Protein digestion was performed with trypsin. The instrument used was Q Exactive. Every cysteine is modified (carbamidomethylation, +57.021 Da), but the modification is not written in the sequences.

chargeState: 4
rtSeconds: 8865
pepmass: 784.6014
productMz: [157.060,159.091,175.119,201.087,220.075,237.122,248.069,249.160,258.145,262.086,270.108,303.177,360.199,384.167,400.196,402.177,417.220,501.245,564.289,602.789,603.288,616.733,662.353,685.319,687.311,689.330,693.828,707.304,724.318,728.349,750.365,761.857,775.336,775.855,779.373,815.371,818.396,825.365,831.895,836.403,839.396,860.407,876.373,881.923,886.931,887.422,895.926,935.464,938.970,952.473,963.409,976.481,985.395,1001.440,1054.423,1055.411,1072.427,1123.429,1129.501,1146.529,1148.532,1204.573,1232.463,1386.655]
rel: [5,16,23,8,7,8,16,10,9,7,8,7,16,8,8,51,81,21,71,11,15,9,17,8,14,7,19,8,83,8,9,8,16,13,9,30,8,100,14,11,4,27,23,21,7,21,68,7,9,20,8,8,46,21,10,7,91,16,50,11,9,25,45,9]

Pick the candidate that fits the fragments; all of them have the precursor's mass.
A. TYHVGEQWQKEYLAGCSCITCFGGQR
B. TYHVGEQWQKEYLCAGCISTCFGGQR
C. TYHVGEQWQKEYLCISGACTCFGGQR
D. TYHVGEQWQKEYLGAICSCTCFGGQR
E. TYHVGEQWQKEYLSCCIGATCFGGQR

Answer: D, TYHVGEQWQKEYLGAICSCTCFGGQR. The b and y ions that match come to 17 for A, 16 for B, 17 for C, 23 for D and 16 for E.

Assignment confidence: 0.99
Assignments:
159.091: Imm-W
175.119: y(1)
220.075: internal CS-CO
237.122: a(2)
248.069: internal CS
258.145: internal KE
262.086: internal CT
303.177: y(2)
360.199: y(3)
384.167: b(3)-H2O
400.196: y(4)-NH3
402.177: b(3)
417.220: y(4)
501.245: b(4)
564.289: y(5)
616.733: y(10)++
685.319: b(11)-NH3++
687.311: b(6)
693.828: b(11)++
724.318: y(6)
815.371: b(7)
825.365: y(7)
831.895: b(13)++
860.407: b(14)++
886.931: b(15)-H2O++
887.422: b(15)-NH3++
895.926: b(15)++
952.473: b(16)++
985.395: y(8)
1001.440: b(8)
1054.423: y(9)-H2O
1055.411: y(9)-NH3
1072.427: y(9)
1129.501: b(9)
1232.463: y(10)
1386.655: b(11)